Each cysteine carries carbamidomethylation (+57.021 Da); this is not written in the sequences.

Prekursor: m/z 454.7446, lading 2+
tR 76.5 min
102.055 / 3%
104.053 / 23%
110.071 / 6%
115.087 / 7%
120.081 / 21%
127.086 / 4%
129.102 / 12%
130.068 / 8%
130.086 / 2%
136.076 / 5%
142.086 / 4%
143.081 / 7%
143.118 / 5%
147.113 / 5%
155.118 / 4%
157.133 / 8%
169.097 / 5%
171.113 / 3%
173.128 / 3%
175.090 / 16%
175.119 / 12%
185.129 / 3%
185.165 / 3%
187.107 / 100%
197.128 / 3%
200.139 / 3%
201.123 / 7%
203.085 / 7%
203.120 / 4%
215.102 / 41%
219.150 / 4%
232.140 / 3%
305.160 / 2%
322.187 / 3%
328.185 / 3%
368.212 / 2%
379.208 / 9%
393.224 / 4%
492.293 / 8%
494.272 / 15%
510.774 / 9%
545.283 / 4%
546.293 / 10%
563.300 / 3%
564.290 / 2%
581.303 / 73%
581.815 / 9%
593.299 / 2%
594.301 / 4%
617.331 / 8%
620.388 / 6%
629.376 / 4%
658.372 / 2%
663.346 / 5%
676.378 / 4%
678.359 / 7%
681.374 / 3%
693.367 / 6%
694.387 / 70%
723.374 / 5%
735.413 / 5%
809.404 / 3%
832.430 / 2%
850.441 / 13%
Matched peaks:
- 187.107: a2
- 581.303: y5
- 694.387: y6
- 215.102: b2
- 120.081: imm F
- 494.272: y4
- 175.119: y1
- 201.123: int IS
- 393.224: y3
- 676.378: y6-H2O
- 173.128: int IS-CO
- 328.185: b3
- 322.187: y2
- 305.160: y2-NH3
Candidate: DVISTAFR (99%)
Modified residues: none
Formula: C40H65N11O13
Matched intensity: 56%
Bond coverage: 6 of 7
Precursor neutral mass: 907.475 Da
Another precursor seems to contribute: MAAAGLDDKLFGR [z=3] - b2 203.085, y2 232.140, y3 379.208, y4 492.293, y5 620.388, y6 735.413, y7 850.441

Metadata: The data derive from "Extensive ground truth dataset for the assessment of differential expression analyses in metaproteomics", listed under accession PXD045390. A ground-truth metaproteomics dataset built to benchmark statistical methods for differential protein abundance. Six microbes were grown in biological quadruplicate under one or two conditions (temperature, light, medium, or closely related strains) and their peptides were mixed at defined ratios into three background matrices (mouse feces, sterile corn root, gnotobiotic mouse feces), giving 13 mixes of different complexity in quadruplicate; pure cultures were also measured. The protein sample was treated with trypsin for digestion. Instrument: Orbitrap Exploris 480 (fragmentation by HCD).